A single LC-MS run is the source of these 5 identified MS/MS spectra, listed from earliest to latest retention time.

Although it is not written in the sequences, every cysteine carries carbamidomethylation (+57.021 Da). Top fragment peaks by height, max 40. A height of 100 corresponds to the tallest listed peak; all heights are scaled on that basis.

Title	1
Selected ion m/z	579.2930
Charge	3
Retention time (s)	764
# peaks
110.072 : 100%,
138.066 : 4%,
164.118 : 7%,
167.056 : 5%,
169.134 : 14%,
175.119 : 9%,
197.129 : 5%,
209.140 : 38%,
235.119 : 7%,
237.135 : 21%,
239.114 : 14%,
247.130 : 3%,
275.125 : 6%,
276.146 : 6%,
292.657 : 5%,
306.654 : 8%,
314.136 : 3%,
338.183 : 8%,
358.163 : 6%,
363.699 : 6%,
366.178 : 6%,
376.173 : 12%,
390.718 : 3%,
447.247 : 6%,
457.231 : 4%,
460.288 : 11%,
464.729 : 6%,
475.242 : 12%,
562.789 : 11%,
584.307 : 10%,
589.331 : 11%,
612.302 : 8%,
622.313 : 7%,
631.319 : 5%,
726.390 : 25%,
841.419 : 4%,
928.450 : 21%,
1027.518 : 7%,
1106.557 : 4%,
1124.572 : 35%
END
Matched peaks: 175.119 -> y1 | 460.288 -> y4 | 589.331 -> y5 | 726.390 -> y6 | 363.699 -> y6^2 | 841.419 -> y7 | 928.450 -> y8 | 464.729 -> y8^2 | 1027.518 -> y9 | 1124.572 -> y10 | 562.789 -> y10^2 | 631.319 -> y11^2 | 237.135 -> b2 | 338.183 -> b3 | 475.242 -> b4 | 612.302 -> b5 | 306.654 -> b5^2 | 1106.557 -> y10-18 | 622.313 -> y11-18^2 | 457.231 -> b4-18 | 209.140 -> a2 | 447.247 -> a4 | 584.307 -> a5 | 169.134 -> int. PV-28 | 197.129 -> int. PV | 235.119 -> int. HP | 239.114 -> int. TH | 247.130 -> int. HH-28 | 275.125 -> int. HH | 358.163 -> int. THH-18 | 376.173 -> int. THH | 110.072 -> imm. H
Peptide matches:
* HVTHHPVSDHEATLR (0.99)
Modified residues: none; Elemental formula: C74H114N26O23; Precursor neutral mass: 1734.857 Da; Order taken from the database: H1-V2, A12-L14

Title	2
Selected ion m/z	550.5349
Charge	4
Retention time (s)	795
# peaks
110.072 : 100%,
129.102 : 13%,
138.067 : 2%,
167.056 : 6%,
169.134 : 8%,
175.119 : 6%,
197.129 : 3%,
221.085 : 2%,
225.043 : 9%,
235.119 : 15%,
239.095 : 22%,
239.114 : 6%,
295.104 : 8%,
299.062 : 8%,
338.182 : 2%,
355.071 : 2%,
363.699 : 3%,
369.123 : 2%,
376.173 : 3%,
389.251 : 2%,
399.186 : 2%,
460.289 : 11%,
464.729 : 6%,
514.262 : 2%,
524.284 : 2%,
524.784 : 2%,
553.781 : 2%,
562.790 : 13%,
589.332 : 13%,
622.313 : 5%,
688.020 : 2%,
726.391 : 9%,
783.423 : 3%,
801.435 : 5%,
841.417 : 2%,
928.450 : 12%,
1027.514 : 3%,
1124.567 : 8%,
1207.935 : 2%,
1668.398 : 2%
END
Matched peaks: 175.119 -> y1 | 389.251 -> y3 | 460.289 -> y4 | 589.332 -> y5 | 726.391 -> y6 | 363.699 -> y6^2 | 841.417 -> y7 | 928.450 -> y8 | 464.729 -> y8^2 | 1027.514 -> y9 | 514.262 -> y9^2 | 1124.567 -> y10 | 562.790 -> y10^2 | 688.020 -> y18^3 | 235.119 -> b2 | 801.435 -> b7 | 553.781 -> y10-18^2 | 622.313 -> y11-18^2 | 783.423 -> b7-18 | 169.134 -> int. PV-28 | 197.129 -> int. PV | 239.114 -> int. TH | 338.182 -> int. THV | 376.173 -> int. THH | 399.186 -> int. PVSD | 110.072 -> imm. H
Peptide matches:
* HPKTHVTHHPVSDHEATLR (0.99)
Modified residues: none; Elemental formula: C95H147N33O28; Precursor neutral mass: 2198.110 Da; Order taken from the database: K3-T7, T17-L18

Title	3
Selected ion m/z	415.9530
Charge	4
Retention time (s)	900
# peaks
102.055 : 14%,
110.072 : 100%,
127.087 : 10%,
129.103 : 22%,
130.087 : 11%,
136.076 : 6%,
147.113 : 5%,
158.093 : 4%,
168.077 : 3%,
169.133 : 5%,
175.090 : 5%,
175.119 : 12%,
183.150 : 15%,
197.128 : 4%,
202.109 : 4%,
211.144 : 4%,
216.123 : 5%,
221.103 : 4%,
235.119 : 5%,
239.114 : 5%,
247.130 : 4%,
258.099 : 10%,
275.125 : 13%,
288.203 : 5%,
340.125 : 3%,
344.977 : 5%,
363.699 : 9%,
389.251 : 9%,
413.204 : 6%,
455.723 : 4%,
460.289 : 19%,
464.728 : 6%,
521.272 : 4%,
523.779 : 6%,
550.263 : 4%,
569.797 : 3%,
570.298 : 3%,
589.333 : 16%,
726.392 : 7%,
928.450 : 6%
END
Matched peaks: 175.119 -> y1 | 288.203 -> y2 | 389.251 -> y3 | 460.289 -> y4 | 589.333 -> y5 | 726.392 -> y6 | 363.699 -> y6^2 | 928.450 -> y8 | 464.728 -> y8^2 | 521.272 -> y9^2 | 569.797 -> y10^2 | 158.093 -> y1-17 | 455.723 -> y8-18^2 | 183.150 -> int. PI-28 | 211.144 -> int. PI | 221.103 -> int. TH-18 | 235.119 -> int. HP | 239.114 -> int. TH | 247.130 -> int. HH-28 | 275.125 -> int. HH | 340.125 -> int. SDH | 413.204 -> int. PISD | 550.263 -> int. PISDH | 102.055 -> imm. E | 110.072 -> imm. H | 570.298 -> y10^2+i
Peptide matches:
* M[Oxidation]THHPISDHEATLR (0.99)
Modified residues: oxidation on M1; Elemental formula: C69H109N23O23S; Precursor neutral mass: 1659.783 Da; Order taken from the database: M1-H4, S7-D8

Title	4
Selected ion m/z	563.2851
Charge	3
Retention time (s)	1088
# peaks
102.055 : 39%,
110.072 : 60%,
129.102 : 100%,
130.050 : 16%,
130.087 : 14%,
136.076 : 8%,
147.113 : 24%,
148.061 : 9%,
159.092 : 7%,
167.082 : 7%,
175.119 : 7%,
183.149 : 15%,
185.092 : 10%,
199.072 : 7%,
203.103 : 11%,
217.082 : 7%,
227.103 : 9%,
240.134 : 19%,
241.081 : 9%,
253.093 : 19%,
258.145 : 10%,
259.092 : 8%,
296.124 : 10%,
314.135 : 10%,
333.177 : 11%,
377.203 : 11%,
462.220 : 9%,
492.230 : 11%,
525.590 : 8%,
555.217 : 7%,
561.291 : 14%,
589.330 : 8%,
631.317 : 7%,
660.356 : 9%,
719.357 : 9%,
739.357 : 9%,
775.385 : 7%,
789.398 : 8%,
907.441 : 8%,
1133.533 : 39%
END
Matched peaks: 147.113 -> y1 | 377.203 -> y3 | 492.230 -> y4 | 719.357 -> y6 | 907.441 -> y8 | 1133.533 -> y10 | 631.317 -> y11^2 | 739.357 -> y13^2 | 525.590 -> y14^3 | 129.102 -> y1-18 | 130.087 -> y1-17 | 258.145 -> y2-18 | 183.149 -> a2 | 296.124 -> int. PSE-18 | 314.135 -> int. PSE | 102.055 -> imm. E
Peptide matches:
* LPSEKPESTNIDTEK (0.99)
Modified residues: none; Elemental formula: C71H118N18O29; Protein match: Solute carrier family 35 member F5 (SLC35F5, Q8WV83); Position in protein: 173-187; Precursor neutral mass: 1686.833 Da; Order taken from the database: S3-E4, P6-E7, S8-T9, N10-I11, T13-E14
Looks chimeric with: DHSSQSEEEVVEGEK, charge 3, m/z 563.58; its peaks: 253.093 -> b2 | 333.177 -> y3 | 462.220 -> y4 | 555.217 -> b5 | 561.291 -> y5 | 660.356 -> y6 | 789.398 -> y7

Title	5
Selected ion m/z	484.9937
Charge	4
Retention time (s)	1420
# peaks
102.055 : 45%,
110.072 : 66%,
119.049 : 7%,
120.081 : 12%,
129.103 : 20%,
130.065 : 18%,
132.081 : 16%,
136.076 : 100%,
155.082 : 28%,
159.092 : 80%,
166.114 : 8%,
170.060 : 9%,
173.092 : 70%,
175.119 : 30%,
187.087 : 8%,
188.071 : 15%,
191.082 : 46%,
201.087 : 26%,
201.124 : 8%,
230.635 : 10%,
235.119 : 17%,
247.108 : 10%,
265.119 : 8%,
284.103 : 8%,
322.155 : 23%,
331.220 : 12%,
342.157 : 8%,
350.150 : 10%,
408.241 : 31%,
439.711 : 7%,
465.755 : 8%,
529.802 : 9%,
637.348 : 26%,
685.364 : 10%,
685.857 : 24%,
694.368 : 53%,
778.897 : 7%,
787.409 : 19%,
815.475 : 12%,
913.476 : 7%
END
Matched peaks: 175.119 -> y1 | 331.220 -> y2 | 166.114 -> y2^2 | 230.635 -> y3^2 | 815.475 -> y6 | 408.241 -> y6^2 | 465.755 -> y7^2 | 529.802 -> y8^2 | 637.348 -> y10^2 | 694.368 -> y11^2 | 787.409 -> y12^2 | 201.087 -> b2 | 685.364 -> y5-17 | 913.476 -> y7-17 | 685.857 -> y11-17^2 | 778.897 -> y12-17^2 | 173.092 -> a2 | 322.155 -> int. YW-28 | 350.150 -> int. YW | 102.055 -> imm. E | 136.076 -> imm. Y | 159.092 -> imm. W
Peptide matches:
* AEYWNSQKDLLEQ[Deamidated]RR (0.99)
Modified residues: deamidation on Q13; Elemental formula: C84H129N25O28; Precursor neutral mass: 1935.946 Da; Order taken from the database: A1-E2, S6-Q7, L10-E12

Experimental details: Material from Homo sapiens was analysed. The study asks why the celiac disease associated HLA-DQ variants DQ2.5, DQ2.2 and DQ7.5 carry different disease risks by comparing the self-peptides they present. HLA-DQ molecules were affinity purified from nine EBV-transformed B-lymphoblastoid cell lines, three per DQ type, and the bound peptides were eluted. Each cell line had two biological experiments, each run in triplicate by LC-MS/MS, for label-free relative quantification and binding motif analysis. Acquired with HCD fragmentation.